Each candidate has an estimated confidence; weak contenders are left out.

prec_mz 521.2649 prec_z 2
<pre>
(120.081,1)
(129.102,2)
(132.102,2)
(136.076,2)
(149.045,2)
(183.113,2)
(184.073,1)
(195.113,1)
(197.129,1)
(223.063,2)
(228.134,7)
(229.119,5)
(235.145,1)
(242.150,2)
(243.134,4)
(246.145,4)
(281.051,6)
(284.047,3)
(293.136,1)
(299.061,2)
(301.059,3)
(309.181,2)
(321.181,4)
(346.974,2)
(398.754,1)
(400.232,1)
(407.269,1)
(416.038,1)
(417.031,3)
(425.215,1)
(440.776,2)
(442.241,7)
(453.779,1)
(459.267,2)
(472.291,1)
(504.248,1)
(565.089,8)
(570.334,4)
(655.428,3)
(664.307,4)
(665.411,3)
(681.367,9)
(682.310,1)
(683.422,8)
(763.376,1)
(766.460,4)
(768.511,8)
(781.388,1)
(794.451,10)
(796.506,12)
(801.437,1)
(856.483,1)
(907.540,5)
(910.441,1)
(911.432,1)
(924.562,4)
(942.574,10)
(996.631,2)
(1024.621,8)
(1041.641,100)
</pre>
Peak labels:
* 132.102 = y1
* 243.134 = y2-H2O
* 664.307 = b6-H2O
* 682.310 = b6
* 763.376 = b7-H2O
* 781.388 = b7
* 910.441 = b8
Ranked matches:
1) HESQLSVEL, probability 60%
2) anything else, probability 40%
Measured neutral mass: 1040.515 Da

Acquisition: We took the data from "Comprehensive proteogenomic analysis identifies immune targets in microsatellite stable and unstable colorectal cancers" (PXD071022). The sample was sourced from Homo sapiens. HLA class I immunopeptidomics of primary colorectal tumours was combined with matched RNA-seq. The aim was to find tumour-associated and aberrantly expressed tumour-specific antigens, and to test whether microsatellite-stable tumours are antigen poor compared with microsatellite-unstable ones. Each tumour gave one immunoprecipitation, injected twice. The peptides under study were measured in the absence of a protease digestion step. For these measurements the instrument was Orbitrap Ascend.